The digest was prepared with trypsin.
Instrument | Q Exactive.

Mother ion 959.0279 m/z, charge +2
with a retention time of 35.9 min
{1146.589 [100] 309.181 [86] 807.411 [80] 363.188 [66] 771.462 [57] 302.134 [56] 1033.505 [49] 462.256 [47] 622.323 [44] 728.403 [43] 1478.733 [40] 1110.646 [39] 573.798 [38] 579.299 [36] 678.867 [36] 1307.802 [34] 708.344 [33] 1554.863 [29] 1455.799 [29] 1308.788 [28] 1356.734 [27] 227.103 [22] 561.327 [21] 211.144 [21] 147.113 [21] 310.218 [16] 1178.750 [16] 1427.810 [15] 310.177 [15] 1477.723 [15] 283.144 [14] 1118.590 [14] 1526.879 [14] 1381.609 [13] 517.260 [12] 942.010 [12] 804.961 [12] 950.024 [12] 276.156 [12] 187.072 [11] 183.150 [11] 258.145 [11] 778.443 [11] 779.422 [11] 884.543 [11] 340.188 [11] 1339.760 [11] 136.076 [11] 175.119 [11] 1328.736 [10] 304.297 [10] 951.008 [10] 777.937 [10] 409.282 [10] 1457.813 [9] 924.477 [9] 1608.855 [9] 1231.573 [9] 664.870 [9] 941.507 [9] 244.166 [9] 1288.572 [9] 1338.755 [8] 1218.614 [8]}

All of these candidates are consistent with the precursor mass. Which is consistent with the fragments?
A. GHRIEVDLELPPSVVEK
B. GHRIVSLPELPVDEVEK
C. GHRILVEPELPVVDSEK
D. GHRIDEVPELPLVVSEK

Option D: GHRIDEVPELPLVVSEK. How many b and y ions match? 7 for A, 2 for B, 5 for C and 23 for D.

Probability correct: 99%
Identified fragments:
147.113 → y1
183.150 → internal LP-CO
211.144 → internal LP
227.103 → internal PE
258.145 → y2-H2O
276.156 → y2
340.188 → internal PEL
363.188 → y3
409.282 → internal PLVV
462.256 → y4
517.260 → b9++
561.327 → y5
573.798 → b10++
579.299 → b5
622.323 → b11++
678.867 → b12++
708.344 → b6
728.403 → b13++
771.462 → y7
777.937 → b14++
778.443 → b14++ isotope
779.422 → a7
807.411 → b7
884.543 → y8
950.024 → parent-H2O++
1033.505 → b9
1110.646 → y10
1118.590 → a10
1146.589 → b10
1328.736 → a12
1338.755 → y12
1339.760 → y12 isotope
1356.734 → b12
1427.810 → a13
1455.799 → b13
1526.879 → a14
1554.863 → b14